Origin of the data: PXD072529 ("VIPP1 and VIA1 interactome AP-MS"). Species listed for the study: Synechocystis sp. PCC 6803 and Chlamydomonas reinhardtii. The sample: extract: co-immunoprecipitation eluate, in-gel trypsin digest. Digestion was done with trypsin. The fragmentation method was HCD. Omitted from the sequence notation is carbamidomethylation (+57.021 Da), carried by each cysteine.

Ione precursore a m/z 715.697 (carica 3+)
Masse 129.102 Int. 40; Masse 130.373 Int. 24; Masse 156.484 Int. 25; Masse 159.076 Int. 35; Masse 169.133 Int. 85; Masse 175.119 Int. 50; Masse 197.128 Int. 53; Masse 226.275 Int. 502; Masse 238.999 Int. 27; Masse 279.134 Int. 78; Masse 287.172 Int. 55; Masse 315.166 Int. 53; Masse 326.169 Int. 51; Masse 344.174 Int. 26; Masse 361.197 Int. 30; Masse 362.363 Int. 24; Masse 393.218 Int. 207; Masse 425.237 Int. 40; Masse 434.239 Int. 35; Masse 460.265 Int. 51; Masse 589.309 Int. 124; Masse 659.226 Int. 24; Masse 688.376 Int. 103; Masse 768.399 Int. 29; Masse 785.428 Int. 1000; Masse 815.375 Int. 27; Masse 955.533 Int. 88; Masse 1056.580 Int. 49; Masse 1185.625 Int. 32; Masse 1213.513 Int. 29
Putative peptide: GTGVFGNQAQETGIPVEVWR
Estimated probability: 0.99
PTMs: none | Bonds covered: 11 of 19 | Organism: Chlamydomonas reinhardtii | Order not shown by the fragments: G1-T2, G3-V4, F5-Q10, G13-I14
What each peak is:
y6 785.428
y6^2 393.218
y4 589.309
y5 688.376
y8 955.533
int PV-CO 169.133
a4 287.172
int PV 197.128
b4 315.166
int PVE 326.169
y3 460.265
y1 175.119
y9 1056.580
int PVEV 425.237
b2 159.076
y10 1185.625
y2 361.197
y6-NH3 768.399
y2-NH3 344.174